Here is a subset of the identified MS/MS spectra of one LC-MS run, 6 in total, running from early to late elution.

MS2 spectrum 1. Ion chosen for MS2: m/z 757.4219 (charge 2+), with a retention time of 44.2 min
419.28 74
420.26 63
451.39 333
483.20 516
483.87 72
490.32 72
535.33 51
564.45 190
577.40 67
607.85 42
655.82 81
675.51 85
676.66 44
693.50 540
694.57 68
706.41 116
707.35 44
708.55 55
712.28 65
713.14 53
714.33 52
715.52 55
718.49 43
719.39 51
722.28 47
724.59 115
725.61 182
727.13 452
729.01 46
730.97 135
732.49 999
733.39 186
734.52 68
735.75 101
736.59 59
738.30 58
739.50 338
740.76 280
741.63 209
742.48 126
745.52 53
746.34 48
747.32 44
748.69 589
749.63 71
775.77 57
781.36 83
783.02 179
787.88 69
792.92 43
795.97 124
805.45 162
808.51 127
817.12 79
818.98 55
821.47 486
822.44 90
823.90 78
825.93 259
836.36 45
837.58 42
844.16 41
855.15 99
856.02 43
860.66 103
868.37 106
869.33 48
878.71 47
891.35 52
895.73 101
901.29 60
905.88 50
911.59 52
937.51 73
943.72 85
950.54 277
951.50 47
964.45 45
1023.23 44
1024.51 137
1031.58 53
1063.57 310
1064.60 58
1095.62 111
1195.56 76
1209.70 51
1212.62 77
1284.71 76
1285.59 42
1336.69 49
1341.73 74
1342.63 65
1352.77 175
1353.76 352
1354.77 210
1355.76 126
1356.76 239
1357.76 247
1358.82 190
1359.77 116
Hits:
1. (tmtpro)-NASEDEIK(tmtpro) - 99%
PTMs: a TMTpro tag on the N-terminus and a TMTpro tag on K8; Bond coverage: 7 of 7; From protein: DnaJ homolog subfamily C member 7 (Dnajc7, A0A0G2K435); Taxon: Rattus norvegicus; Order taken from the database: none
Annotated peaks: 451.39 (y_1+ +K(tmtpro)), 564.45 (y_2+ +I), 693.50 (y_3+ +E), 808.51 (y_4+ +D), 937.51 (y_5+ +E), 1024.51 (y_6+ +S), 1095.62 (y_7+ +A), 419.28 (b_1+ +(tmtpro)-N), 490.32 (b_2+ +A), 577.40 (b_3+ +S), 706.41 (b_4+ +E), 821.47 (b_5+ +D), 950.54 (b_6+ +E), 1063.57 (b_7+ +I), 675.51 (y_3-H2O+), 748.69 (precursor-H2O++), 676.66 (y_3-H2O+ isotope), 694.57 (y_3+ isotope), 707.35 (b_4+ isotope), 822.44 (b_5+ isotope), 951.50 (b_6+ isotope), 1064.60 (b_7+ isotope)

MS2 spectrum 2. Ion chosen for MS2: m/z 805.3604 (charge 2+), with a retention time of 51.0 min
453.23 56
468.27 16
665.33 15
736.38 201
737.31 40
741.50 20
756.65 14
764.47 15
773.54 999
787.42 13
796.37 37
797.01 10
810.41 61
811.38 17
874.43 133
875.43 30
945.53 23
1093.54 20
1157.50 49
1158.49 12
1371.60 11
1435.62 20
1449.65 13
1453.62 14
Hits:
1. (tmtpro)-YSM(ox)GDAPDYDR - 99%
PTMs: a TMTpro tag on the N-terminus and oxidation on M3; Bond coverage: 5 of 10; Order taken from the database: S2-D5, P7-D8, Y9-D10
Annotated peaks: 453.23 (y_3+ +YDR), 736.38 (y_6+ +APD), 468.27 (b_1+ +(tmtpro)-Y), 874.43 (b_5+), 945.53 (b_6+ +A), 1157.50 (b_8+ +PD), 1435.62 (b_10+ +YD), 796.37 (precursor-H2O++), 737.31 (y_6+ isotope), 875.43 (b_5+ isotope), 1158.49 (b_8+ isotope)

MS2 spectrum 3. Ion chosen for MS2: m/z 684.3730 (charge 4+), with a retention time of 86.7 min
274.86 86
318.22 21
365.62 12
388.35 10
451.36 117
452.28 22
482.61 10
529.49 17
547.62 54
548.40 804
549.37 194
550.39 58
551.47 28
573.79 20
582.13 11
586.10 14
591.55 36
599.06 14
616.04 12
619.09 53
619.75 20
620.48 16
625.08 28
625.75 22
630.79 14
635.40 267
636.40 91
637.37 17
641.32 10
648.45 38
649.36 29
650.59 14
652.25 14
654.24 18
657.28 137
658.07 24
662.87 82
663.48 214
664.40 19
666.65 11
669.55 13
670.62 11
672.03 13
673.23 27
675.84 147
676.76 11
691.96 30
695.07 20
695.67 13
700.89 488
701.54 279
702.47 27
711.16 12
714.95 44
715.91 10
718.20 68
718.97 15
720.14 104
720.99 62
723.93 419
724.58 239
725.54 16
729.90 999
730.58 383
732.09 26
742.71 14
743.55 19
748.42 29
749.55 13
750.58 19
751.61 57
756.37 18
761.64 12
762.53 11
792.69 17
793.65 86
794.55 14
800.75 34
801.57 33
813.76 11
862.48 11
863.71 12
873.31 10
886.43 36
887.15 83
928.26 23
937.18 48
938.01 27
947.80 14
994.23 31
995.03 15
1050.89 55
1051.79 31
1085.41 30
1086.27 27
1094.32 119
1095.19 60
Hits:
1. (tmtpro)-FNGGGHINHSIFWTNLSPK(tmtpro) - 99%
PTMs: a TMTpro tag on the N-terminus and a TMTpro tag on K19; Bond coverage: 9 of 18; From protein: Superoxide dismutase [Mn], mitochondrial (Sod2, P07895); Taxon: Rattus norvegicus; Order taken from the database: F1-N2, G3-I11
Annotated peaks: 451.36 (y_1+ +K(tmtpro)), 548.40 (y_2+ +P), 274.86 (y_2++), 635.40 (y_3+ +S), 318.22 (y_3++), 748.42 (y_4+ +L), 723.93 (y_17+++), 720.14 (b_11++), 793.65 (b_12++ +F), 886.43 (b_13++ +W), 937.18 (b_14++ +T), 994.23 (b_15++ +N), 700.89 (b_16+++ +L), 1094.32 (b_17++ +S), 729.90 (b_17+++), 730.58 (y_4-H2O+), 636.40 (y_3+ isotope), 749.55 (y_4+ isotope)

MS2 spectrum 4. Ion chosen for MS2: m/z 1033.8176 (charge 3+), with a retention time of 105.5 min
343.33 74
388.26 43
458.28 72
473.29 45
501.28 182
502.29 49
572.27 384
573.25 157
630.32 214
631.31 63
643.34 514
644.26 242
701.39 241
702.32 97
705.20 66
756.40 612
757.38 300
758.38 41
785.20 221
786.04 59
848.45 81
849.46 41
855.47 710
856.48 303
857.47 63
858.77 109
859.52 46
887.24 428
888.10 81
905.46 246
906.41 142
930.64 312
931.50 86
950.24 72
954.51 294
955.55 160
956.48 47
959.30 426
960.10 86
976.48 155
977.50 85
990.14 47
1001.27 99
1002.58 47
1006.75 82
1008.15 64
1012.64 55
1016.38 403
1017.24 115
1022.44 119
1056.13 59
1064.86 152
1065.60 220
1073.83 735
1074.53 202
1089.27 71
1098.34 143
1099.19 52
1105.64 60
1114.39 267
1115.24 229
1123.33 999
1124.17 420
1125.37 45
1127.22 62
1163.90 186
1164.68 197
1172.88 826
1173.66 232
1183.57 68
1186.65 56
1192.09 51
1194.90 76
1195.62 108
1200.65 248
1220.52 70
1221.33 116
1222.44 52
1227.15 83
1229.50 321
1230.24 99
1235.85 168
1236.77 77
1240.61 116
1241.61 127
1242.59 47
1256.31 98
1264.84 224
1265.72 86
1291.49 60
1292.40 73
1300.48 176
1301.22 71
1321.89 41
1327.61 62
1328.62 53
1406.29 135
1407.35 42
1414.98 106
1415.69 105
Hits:
1. (ac)-DDDIAALVVDNGSGM(ox)C(cam)K(tmtpro)AGFAGDDAPR - 99%
PTMs: acetylation on the N-terminus, oxidation on M15, carbamidomethylation on C16 and a TMTpro tag on K17; Bond coverage: 20 of 26; From protein: Actin, cytoplasmic 1 (Actb, P60711); Taxon: Rattus norvegicus; Order taken from the database: D1-D3, M15-K17, G22-D23, P26-R27
Annotated peaks: 343.33 (y_3+ +APR), 458.28 (y_4+ +D), 630.32 (y_6+ +GD), 701.39 (y_7+ +A), 848.45 (y_8+ +F), 905.46 (y_9+ +G), 976.48 (y_10+ +A), 858.77 (y_13++ +M(ox)C(cam)K(tmtpro)), 887.24 (y_14++ +G), 930.64 (y_15++ +S), 959.30 (y_16++ +G), 1016.38 (y_17++ +N), 1073.83 (y_18++ +D), 1123.33 (y_19++ +V), 1172.88 (y_20++ +V), 1229.50 (y_21++ +L), 1264.84 (y_22++ +A), 1300.48 (y_23++ +A), 388.26 (b_3+ +(ac)-DDD), 501.28 (b_4+ +I), 572.27 (b_5+ +A), 643.34 (b_6+ +A), 756.40 (b_7+ +L), 855.47 (b_8+ +V), 954.51 (b_9+ +V), 1183.57 (b_11+ +DN), 1240.61 (b_12+ +G), 1327.61 (b_13+ +S), 1098.34 (b_18++), 1235.85 (b_21++ +GFA), 1321.89 (b_23++ +GD), 1414.98 (b_25++ +DA), 473.29 (a_4+), 502.29 (b_4+ isotope), 631.31 (y_6+ isotope), 644.26 (b_6+ isotope), 702.32 (y_7+ isotope), 757.38 (b_7+ isotope), 856.48 (b_8+ isotope), 906.41 (y_9+ isotope), 955.55 (b_9+ isotope), 977.50 (y_10+ isotope), 1328.62 (b_13+ isotope)

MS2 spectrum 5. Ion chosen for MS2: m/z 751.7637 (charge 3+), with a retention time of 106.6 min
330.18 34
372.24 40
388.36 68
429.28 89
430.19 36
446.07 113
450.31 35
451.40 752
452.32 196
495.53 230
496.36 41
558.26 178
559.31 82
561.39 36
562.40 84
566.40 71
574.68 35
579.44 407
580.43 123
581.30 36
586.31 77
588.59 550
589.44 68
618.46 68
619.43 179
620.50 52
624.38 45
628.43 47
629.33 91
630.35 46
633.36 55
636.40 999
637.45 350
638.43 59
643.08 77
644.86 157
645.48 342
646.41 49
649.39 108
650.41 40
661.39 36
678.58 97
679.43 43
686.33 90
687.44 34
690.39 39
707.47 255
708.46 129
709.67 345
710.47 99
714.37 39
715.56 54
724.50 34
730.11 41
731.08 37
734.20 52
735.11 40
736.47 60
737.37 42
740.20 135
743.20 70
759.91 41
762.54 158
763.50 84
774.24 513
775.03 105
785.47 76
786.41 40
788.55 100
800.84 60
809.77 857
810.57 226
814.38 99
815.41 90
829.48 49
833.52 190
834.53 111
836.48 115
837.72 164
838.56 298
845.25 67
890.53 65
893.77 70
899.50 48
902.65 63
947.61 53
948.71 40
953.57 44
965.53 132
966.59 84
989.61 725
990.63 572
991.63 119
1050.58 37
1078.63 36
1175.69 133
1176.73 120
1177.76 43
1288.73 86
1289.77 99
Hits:
1. (tmtpro)-GTSVIAGVWLEEAGQK(tmtpro) - 99%
PTMs: a TMTpro tag on the N-terminus and a TMTpro tag on K16; Bond coverage: 12 of 15; Order taken from the database: G1-V4
Annotated peaks: 451.40 (y_1+ +K(tmtpro)), 579.44 (y_2+ +Q), 636.40 (y_3+ +G), 707.47 (y_4+ +A), 836.48 (y_5+ +E), 965.53 (y_6+ +E), 1078.63 (y_7+ +L), 649.39 (b_4+), 762.54 (b_5+ +I), 833.52 (b_6+ +A), 890.53 (b_7+ +G), 989.61 (b_8+ +V), 495.53 (b_8++), 1175.69 (b_9+ +W), 588.59 (b_9++), 1288.73 (b_10+ +L), 644.86 (b_10++), 709.67 (b_11++ +E), 774.24 (b_12++ +E), 809.77 (b_13++ +A), 561.39 (y_2-H2O+), 562.40 (y_2-NH3+), 618.46 (y_3-H2O+), 619.43 (y_3-NH3+), 690.39 (y_4-NH3+), 947.61 (y_6-H2O+), 452.32 (y_1+ isotope), 580.43 (y_2+ isotope), 620.50 (y_3-NH3+ isotope), 637.45 (y_3+ isotope), 650.41 (b_4+ isotope), 708.46 (y_4+ isotope), 763.50 (b_5+ isotope), 834.53 (b_6+ isotope), 948.71 (y_6-H2O+ isotope), 966.59 (y_6+ isotope), 990.63 (b_8+ isotope), 1176.73 (b_9+ isotope)

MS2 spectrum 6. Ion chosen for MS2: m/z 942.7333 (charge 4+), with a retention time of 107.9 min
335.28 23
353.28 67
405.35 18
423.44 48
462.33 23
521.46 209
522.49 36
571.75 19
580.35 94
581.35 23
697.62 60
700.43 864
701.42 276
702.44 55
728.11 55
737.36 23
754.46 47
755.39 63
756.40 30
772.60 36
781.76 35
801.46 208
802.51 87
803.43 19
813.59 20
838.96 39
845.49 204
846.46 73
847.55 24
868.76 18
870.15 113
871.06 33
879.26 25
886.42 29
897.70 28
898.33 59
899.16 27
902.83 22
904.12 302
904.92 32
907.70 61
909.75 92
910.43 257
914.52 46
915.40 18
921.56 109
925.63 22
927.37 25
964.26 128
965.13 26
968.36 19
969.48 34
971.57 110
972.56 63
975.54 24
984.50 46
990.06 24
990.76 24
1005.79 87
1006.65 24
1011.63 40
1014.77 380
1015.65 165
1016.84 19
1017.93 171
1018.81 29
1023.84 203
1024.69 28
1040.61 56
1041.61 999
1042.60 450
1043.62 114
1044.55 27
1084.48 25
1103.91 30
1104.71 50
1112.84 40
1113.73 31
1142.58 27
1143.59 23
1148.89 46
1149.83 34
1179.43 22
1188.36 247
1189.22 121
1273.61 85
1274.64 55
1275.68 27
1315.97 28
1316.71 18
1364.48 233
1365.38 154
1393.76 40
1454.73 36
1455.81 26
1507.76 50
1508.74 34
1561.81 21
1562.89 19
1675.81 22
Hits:
1. (tmtpro)-GAM(ox)PPAPVPPGTPAPPGPAAMMPDGTLGLTPPTTER - 90%
PTMs: a TMTpro tag on the N-terminus and oxidation on M3; Bond coverage: 10 of 35; Order taken from the database: G1-M3, P4-A6, P7-V8, P9-T12, P13-A14, P15-M22, P23-L27, P31-R36
Annotated peaks: 700.43 (y_6+), 801.46 (y_7+ +T), 914.52 (y_8+ +L), 971.57 (y_9+ +G), 1454.73 (y_14+), 1188.36 (y_24++), 1364.48 (y_28++), 580.35 (b_3+ +(tmtpro)-GAM(ox)), 845.49 (b_6+ +PPA), 1041.61 (b_8+ +PV), 521.46 (b_8++), 1393.76 (b_12+), 1561.81 (b_14+ +PA), 581.35 (b_3+ isotope), 701.42 (y_6+ isotope), 802.51 (y_7+ isotope), 846.46 (b_6+ isotope), 915.40 (y_8+ isotope), 972.56 (y_9+ isotope), 1042.60 (b_8+ isotope), 1455.81 (y_14+ isotope), 1562.89 (b_14+ isotope)

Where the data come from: Taxonomy: Rattus norvegicus. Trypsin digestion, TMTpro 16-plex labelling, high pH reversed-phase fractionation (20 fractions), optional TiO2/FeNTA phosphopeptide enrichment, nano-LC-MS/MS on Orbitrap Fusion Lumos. Sample details: material: neurointermediate lobe of pituitary; strain: Sprague Dawley; fraction: 10. Digestion of the proteins employed trypsin. Fragmentation: CID; instrument: Orbitrap Fusion Lumos. Fragment tolerance: 0.5 m/z.